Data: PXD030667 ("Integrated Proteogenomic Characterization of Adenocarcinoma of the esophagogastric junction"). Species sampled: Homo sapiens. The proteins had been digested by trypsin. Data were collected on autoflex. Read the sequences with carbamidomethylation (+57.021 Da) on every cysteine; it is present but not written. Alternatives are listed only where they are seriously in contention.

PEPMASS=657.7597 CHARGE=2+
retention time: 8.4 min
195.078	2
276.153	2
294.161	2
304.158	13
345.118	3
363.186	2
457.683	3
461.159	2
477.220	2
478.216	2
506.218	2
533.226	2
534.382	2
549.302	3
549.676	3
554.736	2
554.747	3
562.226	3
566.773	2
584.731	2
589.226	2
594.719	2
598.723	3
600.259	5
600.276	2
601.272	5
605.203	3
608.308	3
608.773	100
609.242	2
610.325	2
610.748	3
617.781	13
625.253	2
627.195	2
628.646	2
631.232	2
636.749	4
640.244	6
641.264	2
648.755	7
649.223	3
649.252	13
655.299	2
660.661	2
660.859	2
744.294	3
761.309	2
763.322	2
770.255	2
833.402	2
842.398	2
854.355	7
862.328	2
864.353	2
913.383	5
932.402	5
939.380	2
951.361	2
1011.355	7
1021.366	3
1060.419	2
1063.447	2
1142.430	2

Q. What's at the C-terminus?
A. It is arginine (R).

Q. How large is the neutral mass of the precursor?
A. Mass (neutral) 1313.505 Da, computed as (m/z − 1.00728) × 2.

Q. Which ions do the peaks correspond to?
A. y2+ +ER at 304.158, y4+ +SD at 506.218, y7+ +NSF at 854.355, y9++ +RS[Phospho] at 589.226, b2+ +HR at 294.161, b3+ +S[Phospho] at 461.159, b8+ at 1011.355, b2-H2O+ at 276.153, b3-H3PO4+ at 363.186, b4-H3PO4+ at 477.220, b8-H3PO4+ at 913.383, precursor-H3PO4++ at 608.773, precursor-H2O++ at 648.755, precursor-NH3++ at 649.252

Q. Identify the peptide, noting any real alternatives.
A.
#1 HRS[Phospho]NSFSDER - 0.98

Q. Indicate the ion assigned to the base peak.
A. m/z 608.773: precursor-H3PO4++, the whole peptide after loss of phosphoric acid.